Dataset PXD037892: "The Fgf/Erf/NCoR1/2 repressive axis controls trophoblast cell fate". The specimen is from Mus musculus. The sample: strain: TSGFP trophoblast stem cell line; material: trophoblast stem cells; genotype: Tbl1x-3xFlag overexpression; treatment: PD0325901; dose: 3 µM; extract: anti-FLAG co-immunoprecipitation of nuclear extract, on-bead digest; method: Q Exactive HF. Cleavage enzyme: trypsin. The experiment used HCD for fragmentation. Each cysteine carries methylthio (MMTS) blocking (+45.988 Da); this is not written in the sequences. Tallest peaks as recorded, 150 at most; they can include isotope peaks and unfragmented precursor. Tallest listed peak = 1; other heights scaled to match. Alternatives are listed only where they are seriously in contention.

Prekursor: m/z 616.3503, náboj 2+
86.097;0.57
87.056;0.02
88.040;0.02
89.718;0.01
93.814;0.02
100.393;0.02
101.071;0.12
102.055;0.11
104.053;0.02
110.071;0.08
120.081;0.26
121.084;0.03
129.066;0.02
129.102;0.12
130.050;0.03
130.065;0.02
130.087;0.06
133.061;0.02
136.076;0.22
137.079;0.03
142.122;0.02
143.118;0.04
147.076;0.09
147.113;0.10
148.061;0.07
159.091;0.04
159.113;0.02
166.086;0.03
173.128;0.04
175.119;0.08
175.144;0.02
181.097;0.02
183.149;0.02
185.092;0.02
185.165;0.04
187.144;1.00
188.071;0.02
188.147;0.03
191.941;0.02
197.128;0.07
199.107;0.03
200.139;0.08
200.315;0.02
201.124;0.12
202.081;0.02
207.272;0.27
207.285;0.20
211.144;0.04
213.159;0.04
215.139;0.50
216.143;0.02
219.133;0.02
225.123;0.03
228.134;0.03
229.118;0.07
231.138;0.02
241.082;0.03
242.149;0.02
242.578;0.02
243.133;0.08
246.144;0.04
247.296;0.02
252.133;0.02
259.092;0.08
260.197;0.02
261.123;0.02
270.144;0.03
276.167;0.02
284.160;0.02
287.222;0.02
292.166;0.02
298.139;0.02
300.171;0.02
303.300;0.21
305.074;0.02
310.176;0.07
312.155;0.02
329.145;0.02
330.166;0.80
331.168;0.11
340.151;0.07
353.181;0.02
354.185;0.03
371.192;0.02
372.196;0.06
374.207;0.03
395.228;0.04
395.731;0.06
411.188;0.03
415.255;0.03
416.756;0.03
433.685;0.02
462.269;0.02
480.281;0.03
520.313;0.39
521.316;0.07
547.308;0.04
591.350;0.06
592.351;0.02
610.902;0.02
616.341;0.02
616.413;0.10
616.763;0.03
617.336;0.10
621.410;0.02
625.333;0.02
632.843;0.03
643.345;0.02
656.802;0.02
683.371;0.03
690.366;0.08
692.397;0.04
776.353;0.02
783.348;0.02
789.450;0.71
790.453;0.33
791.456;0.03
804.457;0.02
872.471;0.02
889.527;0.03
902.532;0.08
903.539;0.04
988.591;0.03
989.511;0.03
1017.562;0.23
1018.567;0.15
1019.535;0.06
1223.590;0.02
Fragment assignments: 86.097 is immonium L/I, 88.040 is immonium D, 129.102 is y1-H2O, 130.087 is y1-NH3, 136.076 is immonium Y, 137.079 is immonium Y isotope, 147.113 is y1, 181.097 is internal PT-H2O, 183.149 is internal LP-CO, 187.144 is a2, 188.147 is a2 isotope, 197.128 is b2-H2O, 199.107 is internal PT, 201.124 is internal LD-CO, 211.144 is internal LP, 215.139 is b2, 216.143 is b2 isotope, 229.118 is internal LD, 252.133 is internal PTA-H2O, 270.144 is internal PTA, 292.166 is y2-H2O, 310.176 is y2, 312.155 is b3-H2O, 330.166 is b3, 331.168 is b3 isotope, 374.207 is internal PLY, 395.228 is y7++, 480.281 is internal PTAPL, 520.313 is y4, 521.316 is y4 isotope, 591.350 is y5, 592.351 is y5 isotope, 643.345 is internal PTAPLY, 692.397 is y6, 789.450 is y7, 790.453 is y7 isotope, 791.456 is y7 2nd isotope, 902.532 is y8, 903.539 is y8 isotope, 1017.562 is y9, 1018.567 is y9 isotope
Candidate peptides:
- TLDLPTAPLYK | firm, 99%
Error: +0.0 ppm; Intensity explained: 62%; Bonds covered: 8 of 10; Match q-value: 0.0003; Protein match: Ubiquitin carboxyl-terminal hydrolase 39 (Usp39, Q3TIX9); Cleavage: one end was not made by the enzyme